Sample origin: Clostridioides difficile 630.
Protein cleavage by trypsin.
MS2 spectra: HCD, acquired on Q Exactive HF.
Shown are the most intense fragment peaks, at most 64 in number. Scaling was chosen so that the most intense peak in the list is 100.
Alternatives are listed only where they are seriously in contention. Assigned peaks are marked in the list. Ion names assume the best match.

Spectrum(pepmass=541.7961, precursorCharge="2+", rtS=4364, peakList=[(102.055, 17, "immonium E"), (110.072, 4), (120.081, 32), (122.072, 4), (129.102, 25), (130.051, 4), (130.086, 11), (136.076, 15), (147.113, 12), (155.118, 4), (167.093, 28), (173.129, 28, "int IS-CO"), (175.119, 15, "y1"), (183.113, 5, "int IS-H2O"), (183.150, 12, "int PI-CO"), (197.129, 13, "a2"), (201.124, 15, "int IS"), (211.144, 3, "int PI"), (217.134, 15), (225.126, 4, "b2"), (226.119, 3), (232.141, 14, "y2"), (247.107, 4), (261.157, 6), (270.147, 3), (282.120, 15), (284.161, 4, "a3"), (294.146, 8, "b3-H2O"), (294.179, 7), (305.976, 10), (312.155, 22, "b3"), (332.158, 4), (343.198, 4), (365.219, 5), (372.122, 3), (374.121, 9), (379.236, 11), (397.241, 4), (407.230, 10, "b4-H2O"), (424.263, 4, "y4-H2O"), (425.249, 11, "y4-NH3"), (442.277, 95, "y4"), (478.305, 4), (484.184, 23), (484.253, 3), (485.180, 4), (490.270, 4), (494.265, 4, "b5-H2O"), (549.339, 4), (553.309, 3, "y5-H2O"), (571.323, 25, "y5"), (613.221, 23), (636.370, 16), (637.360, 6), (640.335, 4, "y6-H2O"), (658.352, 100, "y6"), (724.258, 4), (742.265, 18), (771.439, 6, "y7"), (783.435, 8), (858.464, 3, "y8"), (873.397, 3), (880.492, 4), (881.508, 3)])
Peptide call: (pyro)-QISLSEPIGR
Est. probability: 99%
Modifications: cyclisation to pyroglutamate on the N-terminus
Elemental formula: C47H79N13O16
Calculated monoisotopic mass: 1081.5768 Da
Intensity explained: 53%
Cleavages seen: 7 of 9
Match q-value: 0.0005
Protein's organism: Clostridioides difficile